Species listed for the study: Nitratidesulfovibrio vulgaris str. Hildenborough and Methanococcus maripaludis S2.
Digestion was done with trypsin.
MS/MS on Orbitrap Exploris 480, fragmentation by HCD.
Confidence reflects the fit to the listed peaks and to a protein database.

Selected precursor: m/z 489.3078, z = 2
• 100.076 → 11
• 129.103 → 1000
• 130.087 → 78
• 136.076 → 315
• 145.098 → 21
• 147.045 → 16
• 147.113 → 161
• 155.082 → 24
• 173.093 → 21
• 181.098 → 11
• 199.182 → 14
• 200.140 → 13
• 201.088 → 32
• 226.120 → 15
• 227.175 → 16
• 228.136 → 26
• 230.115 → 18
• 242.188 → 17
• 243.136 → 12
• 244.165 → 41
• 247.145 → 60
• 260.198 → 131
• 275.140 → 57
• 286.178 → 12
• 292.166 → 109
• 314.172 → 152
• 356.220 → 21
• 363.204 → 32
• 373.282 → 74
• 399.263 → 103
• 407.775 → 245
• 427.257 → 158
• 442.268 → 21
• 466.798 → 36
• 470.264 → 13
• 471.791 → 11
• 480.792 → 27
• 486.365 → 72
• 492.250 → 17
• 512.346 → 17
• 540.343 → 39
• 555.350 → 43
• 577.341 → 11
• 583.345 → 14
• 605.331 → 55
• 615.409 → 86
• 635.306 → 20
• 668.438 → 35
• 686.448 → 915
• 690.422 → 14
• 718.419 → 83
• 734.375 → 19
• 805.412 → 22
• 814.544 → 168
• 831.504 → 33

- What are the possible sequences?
  YKAEILLK 99%

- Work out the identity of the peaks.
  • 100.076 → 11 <unassigned>
• 129.103 → 1000 <y1-H2O>
• 130.087 → 78 <y1-NH3>
• 136.076 → 315 <immonium Y>
• 145.098 → 21 <unassigned>
• 147.045 → 16 <unassigned>
• 147.113 → 161 <y1>
• 155.082 → 24 <unassigned>
• 173.093 → 21 <int(AE-CO)>
• 181.098 → 11 <unassigned>
• 199.182 → 14 <int(IL-CO)>
• 200.140 → 13 <int(KA)>
• 201.088 → 32 <int(AE)>
• 226.120 → 15 <unassigned>
• 227.175 → 16 <int(IL)>
• 228.136 → 26 <unassigned>
• 230.115 → 18 <unassigned>
• 242.188 → 17 <y2-H2O>
• 243.136 → 12 <int(EI)>
• 244.165 → 41 <unassigned>
• 247.145 → 60 <unassigned>
• 260.198 → 131 <y2>
• 275.140 → 57 <b2-NH3>
• 286.178 → 12 <unassigned>
• 292.166 → 109 <b2>
• 314.172 → 152 <int(AEI)>
• 356.220 → 21 <int(EIL)>
• 363.204 → 32 <b3>
• 373.282 → 74 <y3>
• 399.263 → 103 <y7-NH3 2+>
• 407.775 → 245 <y7 2+>
• 427.257 → 158 <int(AEIL)>
• 442.268 → 21 <int(KAEI)>
• 466.798 → 36 <unassigned>
• 470.264 → 13 <unassigned>
• 471.791 → 11 <unassigned>
• 480.792 → 27 <precursor-NH3 2+>
• 486.365 → 72 <y4>
• 492.250 → 17 <b4>
• 512.346 → 17 <unassigned>
• 540.343 → 39 <unassigned>
• 555.350 → 43 <unassigned>
• 577.341 → 11 <a5>
• 583.345 → 14 <unassigned>
• 605.331 → 55 <b5>
• 615.409 → 86 <y5>
• 635.306 → 20 <unassigned>
• 668.438 → 35 <y6-H2O>
• 686.448 → 915 <y6>
• 690.422 → 14 <a6>
• 718.419 → 83 <b6>
• 734.375 → 19 <unassigned>
• 805.412 → 22 <unassigned>
• 814.544 → 168 <y7>
• 831.504 → 33 <b7>

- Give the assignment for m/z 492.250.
  You are looking at b4 at m/z 492.250, which corresponds to the first 4 residues (YKAE), charge 1+.

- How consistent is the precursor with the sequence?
  Referenced to the computed m/z of 489.3051, the error is +5.4 ppm.

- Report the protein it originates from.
  Elongation factor G (DVU_0881, Q72DP8, Nitratidesulfovibrio vulgaris), residues 460 to 467.